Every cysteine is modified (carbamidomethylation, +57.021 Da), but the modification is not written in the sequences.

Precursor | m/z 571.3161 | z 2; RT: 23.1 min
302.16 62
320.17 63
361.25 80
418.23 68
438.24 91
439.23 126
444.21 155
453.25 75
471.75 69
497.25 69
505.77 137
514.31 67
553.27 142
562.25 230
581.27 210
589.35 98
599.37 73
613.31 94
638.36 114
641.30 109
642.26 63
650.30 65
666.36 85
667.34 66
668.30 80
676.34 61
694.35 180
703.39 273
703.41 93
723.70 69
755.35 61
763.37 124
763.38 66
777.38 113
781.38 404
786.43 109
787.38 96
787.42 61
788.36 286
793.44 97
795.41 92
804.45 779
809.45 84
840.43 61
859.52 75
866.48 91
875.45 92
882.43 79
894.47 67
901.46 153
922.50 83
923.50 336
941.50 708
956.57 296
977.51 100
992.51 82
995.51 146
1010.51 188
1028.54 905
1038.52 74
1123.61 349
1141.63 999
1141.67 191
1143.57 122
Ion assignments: parent 1141.63; y9 1028.54; y7 804.45; y8 941.50; b7 781.38; y8-H2O 923.50; y6 703.39; y9-H2O 1010.51; b9 995.51; b5 553.27; y9-H2O²⁺ 505.77; b4 439.23; b7-H2O 763.37; a6 638.36; y7-H2O 786.43; b9-H2O 977.51; y5 589.35; b6 666.36; y3 361.25; b8 894.47; b3-H2O 320.17; y7-NH3 787.42
Leading candidate: ISHTNIDLTK
Chance of being right: 99%
Runners-up: n/a
Formula: C49H84N14O17 | Precursor mass error: +3.3 ppm | Intensity explained: 56% | Protein's organism: Chryseobacterium nematophagum | Neutral mass: 1140.618 Da | Order taken from the database: none

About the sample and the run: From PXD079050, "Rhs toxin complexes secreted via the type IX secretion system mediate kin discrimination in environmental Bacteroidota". The analysed material came from Chryseobacterium nematophagum. Sample details: material: culture supernatant (secreted proteins); time: overnight culture; extract: TCA precipitation. Proteolytic enzyme: trypsin. Measurements were performed with timsTOF HT as the instrument.